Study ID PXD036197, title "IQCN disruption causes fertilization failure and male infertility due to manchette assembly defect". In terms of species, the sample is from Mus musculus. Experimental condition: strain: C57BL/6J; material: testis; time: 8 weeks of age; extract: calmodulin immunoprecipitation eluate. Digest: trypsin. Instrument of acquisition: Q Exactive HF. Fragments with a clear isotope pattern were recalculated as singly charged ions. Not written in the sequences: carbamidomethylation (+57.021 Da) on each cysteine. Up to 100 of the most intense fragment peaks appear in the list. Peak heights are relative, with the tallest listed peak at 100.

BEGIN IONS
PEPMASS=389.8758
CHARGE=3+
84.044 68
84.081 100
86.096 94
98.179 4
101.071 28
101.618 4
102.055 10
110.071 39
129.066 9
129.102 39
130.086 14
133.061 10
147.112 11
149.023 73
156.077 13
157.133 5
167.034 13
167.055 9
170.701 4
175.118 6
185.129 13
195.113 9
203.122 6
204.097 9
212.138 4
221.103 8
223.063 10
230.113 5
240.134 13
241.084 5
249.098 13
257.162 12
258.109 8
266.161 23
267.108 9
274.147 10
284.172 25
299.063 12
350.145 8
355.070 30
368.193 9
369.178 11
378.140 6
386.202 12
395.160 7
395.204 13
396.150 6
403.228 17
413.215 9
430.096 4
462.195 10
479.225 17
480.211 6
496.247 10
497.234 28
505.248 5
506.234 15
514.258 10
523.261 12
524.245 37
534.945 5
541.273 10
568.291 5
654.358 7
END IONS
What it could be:
1) KQEQIQEHK, high
Mods: none | Precursor error: +1.0 ppm | Explained intensity: 61% | Bonds covered: 7 of 8 | Source protein: Acrosin-binding protein (Acrbp, Q3V140) | Residues: 202-210 | Species: Mus musculus | Order taken from the database: K1-Q2
Assigned peaks:
imm. E-H2O: 84.044
imm. K-NH3: 84.081
imm. L/I: 86.096
imm. Q: 101.071
imm. E: 102.055
imm. H: 110.071
y(1)-H2O: 129.102
y(1)-NH3: 130.086
y(1): 147.112
b(2)-NH3: 240.134
b(2): 257.162
y(2)-H2O: 266.161
y(2): 284.172
b(3)-H2O: 368.193
b(3)-NH3: 369.178
b(3): 386.202
y(3)-H2O: 395.204
y(3): 413.215
b(4)-H2O: 496.247
b(4)-NH3: 497.234
b(4): 514.258
y(4)-H2O: 523.261
y(4)-NH3: 524.245
y(4): 541.273
y(5): 654.358